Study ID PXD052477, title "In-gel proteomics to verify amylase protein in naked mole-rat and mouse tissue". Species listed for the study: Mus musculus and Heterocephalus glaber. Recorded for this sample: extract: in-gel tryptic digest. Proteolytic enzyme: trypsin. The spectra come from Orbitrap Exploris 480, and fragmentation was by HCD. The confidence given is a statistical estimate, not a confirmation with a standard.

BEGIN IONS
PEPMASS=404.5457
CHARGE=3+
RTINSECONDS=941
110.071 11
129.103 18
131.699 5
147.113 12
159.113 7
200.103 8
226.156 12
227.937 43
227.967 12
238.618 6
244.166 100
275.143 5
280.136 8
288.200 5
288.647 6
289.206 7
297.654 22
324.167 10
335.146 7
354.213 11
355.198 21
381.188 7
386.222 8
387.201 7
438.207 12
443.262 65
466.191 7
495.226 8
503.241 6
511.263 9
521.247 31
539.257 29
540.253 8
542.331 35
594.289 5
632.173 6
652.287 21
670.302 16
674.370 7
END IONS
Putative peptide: SVHGGTMVAQPK
ID confidence: 99%
Elemental formula: C51H86N16O16S; Precursor error: +2.0 ppm; Explained intensity: 70%; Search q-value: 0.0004; Precursor neutral mass: 1210.615 Da; Order taken from the database: S1-H3, A9-Q10
Annotated peaks:
* 110.071 = imm. H
* 129.103 = y1-H2O
* 147.113 = y1
* 159.113 = a2
* 200.103 = internal AQ
* 226.156 = y2-H2O
* 244.166 = y2
* 324.167 = b3
* 354.213 = y3-H2O
* 355.198 = y3-NH3
* 381.188 = b4
* 438.207 = b5
* 443.262 = y4
* 511.263 = a6
* 521.247 = b6-H2O
* 539.257 = b6
* 542.331 = y5
* 652.287 = b7-H2O
* 670.302 = b7